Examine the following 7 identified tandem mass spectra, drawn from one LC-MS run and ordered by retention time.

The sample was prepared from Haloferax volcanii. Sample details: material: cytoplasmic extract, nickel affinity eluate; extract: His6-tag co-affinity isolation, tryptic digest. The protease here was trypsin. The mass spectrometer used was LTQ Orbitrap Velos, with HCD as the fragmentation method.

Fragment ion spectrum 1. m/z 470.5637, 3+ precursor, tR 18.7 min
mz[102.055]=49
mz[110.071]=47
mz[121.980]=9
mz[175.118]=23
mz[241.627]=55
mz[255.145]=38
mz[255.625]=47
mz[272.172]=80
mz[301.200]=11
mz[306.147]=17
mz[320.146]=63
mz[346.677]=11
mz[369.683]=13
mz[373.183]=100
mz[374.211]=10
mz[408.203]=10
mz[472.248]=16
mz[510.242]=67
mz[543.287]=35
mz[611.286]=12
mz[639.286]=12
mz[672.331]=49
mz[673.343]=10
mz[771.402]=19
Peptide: RTDHEVEAAEPR
Conf.: high
Other candidates: n/a
Interpreted peaks: y1 +R (175.118) | y2 +P (272.172) | y4 +AE (472.248) | y5 +A (543.287) | y6 +E (672.331) | y7 +V (771.402) | b3 +RTD (373.183) | b4 +H (510.242) | b4(2+) (255.625) | b5 +E (639.286) | b5(2+) (320.146) | b6(2+) +V (369.683) | y2-NH3 (255.145) | a5 (611.286) | immonium E (102.055) | immonium H (110.071)

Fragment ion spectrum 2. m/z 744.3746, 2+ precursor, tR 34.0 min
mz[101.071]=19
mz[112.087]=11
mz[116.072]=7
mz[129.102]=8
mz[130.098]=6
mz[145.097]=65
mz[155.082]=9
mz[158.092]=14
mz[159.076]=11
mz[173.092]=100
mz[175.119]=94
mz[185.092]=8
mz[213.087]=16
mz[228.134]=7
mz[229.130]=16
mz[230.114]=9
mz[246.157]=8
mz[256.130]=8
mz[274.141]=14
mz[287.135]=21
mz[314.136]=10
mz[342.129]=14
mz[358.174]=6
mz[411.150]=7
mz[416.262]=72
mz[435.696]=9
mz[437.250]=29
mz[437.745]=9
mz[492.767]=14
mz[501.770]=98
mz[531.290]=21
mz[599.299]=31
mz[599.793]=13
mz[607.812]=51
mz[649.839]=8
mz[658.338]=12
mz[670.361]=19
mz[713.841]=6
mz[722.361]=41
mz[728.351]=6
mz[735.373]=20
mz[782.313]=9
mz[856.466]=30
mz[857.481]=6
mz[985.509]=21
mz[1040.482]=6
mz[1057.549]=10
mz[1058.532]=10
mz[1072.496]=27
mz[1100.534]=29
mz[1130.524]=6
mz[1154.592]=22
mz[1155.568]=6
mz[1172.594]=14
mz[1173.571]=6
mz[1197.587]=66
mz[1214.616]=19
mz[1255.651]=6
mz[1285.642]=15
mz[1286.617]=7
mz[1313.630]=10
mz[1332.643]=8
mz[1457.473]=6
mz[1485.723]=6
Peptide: TATPDESVRDAVAR
Conf.: high
Other candidates: n/a
Interpreted peaks: y1 +R (175.119) | y2 +A (246.157) | y4 +AV (416.262) | y5 +D (531.290) | y8(2+) +SVR (437.250) | y9(2+) +E (501.770) | y11 +PD (1214.616) | y11(2+) (607.812) | y12(2+) +T (658.338) | b2 +TA (173.092) | b3 +T (274.141) | b10 (1072.496) | b13 +AVA (1313.630) | y1-NH3 (158.092) | y2-NH3 (229.130) | y6-NH3 (670.361) | y8-NH3 (856.466) | y9-NH3 (985.509) | y9-H2O(2+) (492.767) | y10-NH3 (1100.534) | y11-NH3 (1197.587) | y11-NH3(2+) (599.299) | b2-H2O (155.082) | b3-H2O (256.130) | a2 (145.097) | a13 (1285.642) | prec-H2O(2+) (735.373) | int(PD-CO) (185.092) | int(PD) (213.087) | int(TPD) (314.136) | int(PDE) (342.129) | immonium R-NH3 (112.087)

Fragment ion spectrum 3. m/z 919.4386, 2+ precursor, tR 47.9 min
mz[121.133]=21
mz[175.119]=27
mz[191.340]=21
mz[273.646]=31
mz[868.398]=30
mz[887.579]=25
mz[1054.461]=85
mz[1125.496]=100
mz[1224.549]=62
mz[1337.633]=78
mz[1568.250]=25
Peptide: EAGSGVLVAGENYGQGSSR
Conf.: fairly high
Other candidates: n/a
Interpreted peaks: y1 +R (175.119) | y8 (868.398) | y10 +GE (1054.461) | y11 +A (1125.496) | y12 +V (1224.549) | y13 +L (1337.633)

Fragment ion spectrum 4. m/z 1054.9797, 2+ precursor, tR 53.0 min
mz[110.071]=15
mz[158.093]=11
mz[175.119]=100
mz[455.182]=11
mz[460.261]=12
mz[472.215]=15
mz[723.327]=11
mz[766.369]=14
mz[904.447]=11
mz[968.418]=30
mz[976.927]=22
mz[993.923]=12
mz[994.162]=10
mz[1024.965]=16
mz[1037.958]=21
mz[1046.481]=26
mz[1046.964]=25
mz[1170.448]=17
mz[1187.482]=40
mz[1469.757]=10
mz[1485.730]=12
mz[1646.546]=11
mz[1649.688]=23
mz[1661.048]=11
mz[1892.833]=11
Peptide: RGEEHNWYDLSFDERR
Conf.: fairly high
Other candidates: n/a
Interpreted peaks: y1 +R (175.119) | y3 +ER (460.261) | y15(2+) (976.927) | b4 (472.215) | b9 (1187.482) | b13 (1649.688) | y1-NH3 (158.093) | y15-NH3(2+) (968.418) | b4-NH3 (455.182) | b9-NH3 (1170.448) | immonium H (110.071)

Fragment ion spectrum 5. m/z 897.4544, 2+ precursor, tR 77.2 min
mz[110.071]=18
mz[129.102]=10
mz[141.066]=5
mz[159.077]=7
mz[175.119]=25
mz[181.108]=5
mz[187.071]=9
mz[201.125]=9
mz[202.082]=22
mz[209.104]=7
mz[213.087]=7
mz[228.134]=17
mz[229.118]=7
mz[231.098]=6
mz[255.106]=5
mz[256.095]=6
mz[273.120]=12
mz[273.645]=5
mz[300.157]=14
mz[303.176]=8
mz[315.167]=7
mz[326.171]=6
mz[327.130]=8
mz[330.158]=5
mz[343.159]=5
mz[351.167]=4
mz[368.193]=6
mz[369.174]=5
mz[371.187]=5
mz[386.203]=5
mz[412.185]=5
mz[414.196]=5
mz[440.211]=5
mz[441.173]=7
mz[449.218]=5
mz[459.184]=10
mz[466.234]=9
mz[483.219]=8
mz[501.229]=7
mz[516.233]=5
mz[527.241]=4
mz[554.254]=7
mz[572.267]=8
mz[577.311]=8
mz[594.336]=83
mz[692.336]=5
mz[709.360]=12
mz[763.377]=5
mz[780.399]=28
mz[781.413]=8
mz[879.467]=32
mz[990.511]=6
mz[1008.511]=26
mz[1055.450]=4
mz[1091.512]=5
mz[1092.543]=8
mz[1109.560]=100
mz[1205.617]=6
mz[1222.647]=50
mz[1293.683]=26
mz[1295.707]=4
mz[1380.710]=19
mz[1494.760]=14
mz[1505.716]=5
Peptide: ADINSAITEVADKYQR
Conf.: high
Other candidates: n/a
Interpreted peaks: y1 +R (175.119) | y2 +Q (303.176) | y3 +Y (466.234) | y4 +K (594.336) | y5 +D (709.360) | y6 +A (780.399) | y7 +V (879.467) | y8 +E (1008.511) | y9 +T (1109.560) | y10 +I (1222.647) | y11 +A (1293.683) | y12 +S (1380.710) | y13 +N (1494.760) | b2 +AD (187.071) | b3 +I (300.157) | b4 +N (414.196) | b5 +S (501.229) | b6 +A (572.267) | y3-NH3 (449.218) | y4-NH3 (577.311) | y5-NH3 (692.336) | y6-NH3 (763.377) | y8-H2O (990.511) | y9-NH3 (1092.543) | y10-NH3 (1205.617) | b5-H2O (483.219) | b6-H2O (554.254) | a2 (159.077) | a4 (386.203) | int(DI-CO) (201.125) | int(NS) (202.082) | int(TE-H2O) (213.087) | int(IN) (228.134) | int(DI) (229.118) | int(TE) (231.098) | int(NSA-H2O) (255.106) | int(NSA) (273.120) | int(INS) (315.167) | int(DIN) (343.159)

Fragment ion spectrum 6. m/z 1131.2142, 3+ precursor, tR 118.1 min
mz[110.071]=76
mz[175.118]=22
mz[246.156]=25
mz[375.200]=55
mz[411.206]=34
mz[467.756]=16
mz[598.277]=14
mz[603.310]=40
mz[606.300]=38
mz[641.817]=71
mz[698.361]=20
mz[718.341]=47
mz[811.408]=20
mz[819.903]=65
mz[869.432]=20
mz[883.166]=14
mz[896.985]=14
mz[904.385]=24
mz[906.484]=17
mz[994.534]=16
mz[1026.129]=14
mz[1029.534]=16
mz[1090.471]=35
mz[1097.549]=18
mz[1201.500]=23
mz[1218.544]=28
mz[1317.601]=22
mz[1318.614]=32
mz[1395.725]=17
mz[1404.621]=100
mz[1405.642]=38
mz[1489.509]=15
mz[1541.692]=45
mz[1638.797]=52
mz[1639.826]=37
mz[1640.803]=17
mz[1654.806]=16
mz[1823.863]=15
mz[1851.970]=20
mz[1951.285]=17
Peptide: RANPSHASLYNALQDVLHSVQGEADDLDEAR
Conf.: high
Other candidates: n/a
Interpreted peaks: y1 +R (175.118) | y2 +A (246.156) | y3 +E (375.200) | y5 +LD (603.310) | y6 +D (718.341) | y8 +AD (904.385) | y10 +GE (1090.471) | y11 +Q (1218.544) | y12 +V (1317.601) | y13 +S (1404.621) | y14 +H (1541.692) | b8(2+) (411.206) | b10 +LY (1097.549) | b11(2+) +N (606.300) | b12(2+) +A (641.817) | b13 +L (1395.725) | b13(2+) (698.361) | b15 +QD (1638.797) | b15(2+) (819.903) | b16(2+) +V (869.432) | y11-NH3 (1201.500) | immonium H (110.071) | y12 M+1 (1318.614)

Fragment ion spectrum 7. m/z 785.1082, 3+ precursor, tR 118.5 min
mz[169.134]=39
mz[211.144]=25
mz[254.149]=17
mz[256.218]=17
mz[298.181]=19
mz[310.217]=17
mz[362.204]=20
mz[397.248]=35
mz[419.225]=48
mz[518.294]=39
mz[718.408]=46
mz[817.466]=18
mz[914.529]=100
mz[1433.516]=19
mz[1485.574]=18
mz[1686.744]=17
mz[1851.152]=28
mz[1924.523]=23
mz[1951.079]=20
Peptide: IGTFPLVAAANEVGVPVTVVGSGAK
Conf.: fairly high
Other candidates: n/a
Interpreted peaks: y4 (362.204) | y6 +VG (518.294) | y8 +TV (718.408) | y9 +V (817.466) | y10 +P (914.529) | b4 (419.225) | b3-H2O (254.149) | int(PL) (211.144)